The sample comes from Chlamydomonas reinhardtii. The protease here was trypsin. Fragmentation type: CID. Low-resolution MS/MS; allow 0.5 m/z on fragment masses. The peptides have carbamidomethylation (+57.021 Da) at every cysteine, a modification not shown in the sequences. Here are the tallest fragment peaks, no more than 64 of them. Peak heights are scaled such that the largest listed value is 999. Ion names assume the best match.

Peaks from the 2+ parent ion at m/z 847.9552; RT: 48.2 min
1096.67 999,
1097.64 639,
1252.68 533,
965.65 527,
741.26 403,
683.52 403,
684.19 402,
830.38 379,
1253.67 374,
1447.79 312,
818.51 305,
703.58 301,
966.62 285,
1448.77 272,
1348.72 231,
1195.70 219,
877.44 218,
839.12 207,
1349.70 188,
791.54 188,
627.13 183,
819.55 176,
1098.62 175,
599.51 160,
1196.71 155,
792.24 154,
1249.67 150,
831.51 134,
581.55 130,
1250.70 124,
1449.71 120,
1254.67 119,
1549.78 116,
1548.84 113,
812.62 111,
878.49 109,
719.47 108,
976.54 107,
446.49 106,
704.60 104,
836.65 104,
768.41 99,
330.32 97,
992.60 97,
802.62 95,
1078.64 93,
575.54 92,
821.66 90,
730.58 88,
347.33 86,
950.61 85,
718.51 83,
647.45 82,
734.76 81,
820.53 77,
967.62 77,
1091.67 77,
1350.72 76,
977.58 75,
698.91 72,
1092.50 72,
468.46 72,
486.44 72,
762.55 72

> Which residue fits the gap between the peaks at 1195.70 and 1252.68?
Here the gap is 56.98, a match for glycine (G) with its residue mass of 57.02.

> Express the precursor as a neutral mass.
1693.896 Da, from (m/z − 1.00728) × 2.

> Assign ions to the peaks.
[(330.32, "b3"), (347.33, "y3"), (446.49, "y4"), (599.51, "b6"), (627.13, "y11^2"), (683.52, "y12^2"), (703.58, "y6"), (704.60, "y6 isotope"), (741.26, "y13^2"), (791.54, "y14^2"), (818.51, "y7"), (819.55, "y7 isotope"), (839.12, "precursor-H2O^2"), (877.44, "b8"), (878.49, "b8 isotope"), (965.65, "y8"), (966.62, "y8 isotope"), (992.60, "b9"), (1078.64, "y9-H2O"), (1096.67, "y9"), (1097.64, "y9 isotope"), (1195.70, "y10"), (1196.71, "y10 isotope"), (1249.67, "b11"), (1250.70, "b11 isotope"), (1252.68, "y11"), (1253.67, "y11 isotope"), (1348.72, "b12"), (1349.70, "b12 isotope"), (1447.79, "b13"), (1448.77, "b13 isotope"), (1548.84, "b14"), (1549.78, "b14 isotope")]

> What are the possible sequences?
LTDLGVMFDKEVVTK [99%]

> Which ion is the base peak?
m/z: 1096.67 | Ion: y9 | Description: the last 9 residues (MFDKEVVTK), charge 1+

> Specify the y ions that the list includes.
y3, y4, y6, y7, y8, y9, y10, y11, y12, y13 and y14.

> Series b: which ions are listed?
b3, b6, b8, b9, b11, b12, b13 and b14.

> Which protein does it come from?
Uncharacterized protein (CHLRE_01g054850v5, A0A2K3E8A6), residues 144 to 158.